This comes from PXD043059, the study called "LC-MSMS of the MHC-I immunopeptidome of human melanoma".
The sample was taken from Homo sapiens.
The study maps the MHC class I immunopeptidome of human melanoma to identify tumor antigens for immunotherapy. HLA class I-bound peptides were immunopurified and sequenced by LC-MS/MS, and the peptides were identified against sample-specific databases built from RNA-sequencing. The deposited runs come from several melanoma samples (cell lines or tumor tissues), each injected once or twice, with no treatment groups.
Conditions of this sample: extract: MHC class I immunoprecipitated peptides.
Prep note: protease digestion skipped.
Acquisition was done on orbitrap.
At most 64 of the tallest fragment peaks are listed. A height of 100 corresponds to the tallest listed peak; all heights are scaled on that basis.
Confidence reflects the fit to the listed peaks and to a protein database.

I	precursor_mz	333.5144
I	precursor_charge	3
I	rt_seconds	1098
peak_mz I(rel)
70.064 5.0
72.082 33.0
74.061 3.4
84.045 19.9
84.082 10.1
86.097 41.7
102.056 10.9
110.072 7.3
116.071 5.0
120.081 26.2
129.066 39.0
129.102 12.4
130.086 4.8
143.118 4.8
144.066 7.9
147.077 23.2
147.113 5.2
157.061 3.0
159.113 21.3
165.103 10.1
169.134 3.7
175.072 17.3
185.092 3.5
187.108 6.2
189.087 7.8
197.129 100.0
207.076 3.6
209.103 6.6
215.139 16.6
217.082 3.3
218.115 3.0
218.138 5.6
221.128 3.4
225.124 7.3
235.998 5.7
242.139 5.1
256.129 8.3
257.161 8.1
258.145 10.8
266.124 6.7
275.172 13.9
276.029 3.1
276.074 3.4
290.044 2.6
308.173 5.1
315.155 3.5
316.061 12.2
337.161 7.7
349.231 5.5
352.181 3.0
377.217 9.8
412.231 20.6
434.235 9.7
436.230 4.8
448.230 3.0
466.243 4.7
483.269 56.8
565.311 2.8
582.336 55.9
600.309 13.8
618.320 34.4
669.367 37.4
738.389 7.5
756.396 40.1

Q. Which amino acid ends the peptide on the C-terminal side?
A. Lysine, symbol K.

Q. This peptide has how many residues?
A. The peptide has 9 residues.

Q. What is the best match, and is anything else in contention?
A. EISSVAHQK
Chance of being right: 0.99
Other contenders: none

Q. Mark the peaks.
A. 72.082 V immonium; 74.061 y1++; 84.045 E-H2O immonium; 84.082 K-NH3 immonium; 86.097 L/I immonium; 102.056 a1+; 110.072 H immonium; 129.102 y1-H2O+; 130.086 y1-NH3+; 147.077 int. SS-CO; 147.113 y1+; 157.061 int. SS-H2O; 159.113 int. SV-CO; 175.072 int. SS; 187.108 int. SV; 209.103 int. AH; 215.139 a2+; 225.124 b2-H2O+; 242.139 y4++; 257.161 y2-H2O+; 258.145 y2-NH3+; 266.124 int. HQ; 275.172 y2+; 308.173 int. VAH; 337.161 int. AHQ; 412.231 y3+; 436.230 int. VAHQ; 466.243 y4-NH3+; 483.269 y4+; 565.311 y5-NH3+; 582.336 y5+; 669.367 y6+; 738.389 y7-H2O+; 756.396 y7+

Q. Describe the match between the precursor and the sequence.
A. The error is +2.1 ppm relative to the theoretical m/z of 333.5137.